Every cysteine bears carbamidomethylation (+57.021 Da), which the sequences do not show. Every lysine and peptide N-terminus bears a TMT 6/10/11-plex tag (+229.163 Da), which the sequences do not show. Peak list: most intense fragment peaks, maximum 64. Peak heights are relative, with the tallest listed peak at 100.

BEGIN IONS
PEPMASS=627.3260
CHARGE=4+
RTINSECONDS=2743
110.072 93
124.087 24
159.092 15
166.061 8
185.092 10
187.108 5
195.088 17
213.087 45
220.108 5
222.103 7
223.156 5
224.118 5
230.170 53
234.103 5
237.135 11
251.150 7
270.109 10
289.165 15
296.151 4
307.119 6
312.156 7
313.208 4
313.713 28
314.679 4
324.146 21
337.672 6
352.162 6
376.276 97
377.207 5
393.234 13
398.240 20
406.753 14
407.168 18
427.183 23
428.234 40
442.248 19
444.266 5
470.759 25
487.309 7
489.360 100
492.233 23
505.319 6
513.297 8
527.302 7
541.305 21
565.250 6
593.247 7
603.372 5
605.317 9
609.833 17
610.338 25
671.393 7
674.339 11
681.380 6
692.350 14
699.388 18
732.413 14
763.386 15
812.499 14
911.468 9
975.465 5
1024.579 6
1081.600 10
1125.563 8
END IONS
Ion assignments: 110.072 imm(H) | 159.092 imm(W) | 185.092 internal PD-CO | 195.088 internal HG | 213.087 internal PD | 223.156 internal HL-CO | 230.170 tag ion | 237.135 internal VH | 251.150 internal HL | 270.109 internal GPD | 296.151 internal WH-CO | 312.156 internal PDV | 313.713 y3++ | 324.146 internal WH | 352.162 internal DVH | 376.276 y1 | 377.207 b1 | 398.240 y4-NH3++ | 406.753 y4++ | 407.168 internal HGPD | 427.183 internal PDVD | 428.234 b2-CH4SO | 489.360 y2 | 492.233 b2 | 541.305 y7++ | 605.317 b3 | 609.833 y8++ | 674.339 b4-H2O | 692.350 b4 | 699.388 b5-CH4SO | 763.386 b5 | 812.499 y4 | 911.468 b7-CH4SO | 975.465 b7 | 1024.579 y6 | 1081.600 y7 | 1125.563 b9-CH4SO
What it could be:
  M[Oxidation]DISAPDVDVHGPDWHLK (0.99)
Elemental formula: C106[13C]8H174N26[15N]2O33S
Calculated monoisotopic mass: 2505.2728 Da
Precursor mass error: +0.8 ppm
Backbone bonds with an ion: 13 of 17
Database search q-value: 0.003
From protein: AHNAK nucleoprotein (Ahnak, E9Q616)
Position in protein: 3948-3965
Organism: Mus musculus
Measured neutral mass: 2505.275 Da
Order taken from the database: P6-D7, V8-V10, P13-D14

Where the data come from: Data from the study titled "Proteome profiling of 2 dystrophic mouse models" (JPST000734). Biological source: Mus musculus. Conditions of this sample: strain: C57BL/6 background; material: tibialis anterior muscle; health: mixed: healthy and Duchenne muscular dystrophy models; time: 16 weeks of age; multiplexed genotypes: wild type, mdx, mdx52 (3 mice each); fraction: IEF fraction 43. The protease used was trypsin. Fragmentation was carried out by HCD, with Q Exactive as the instrument.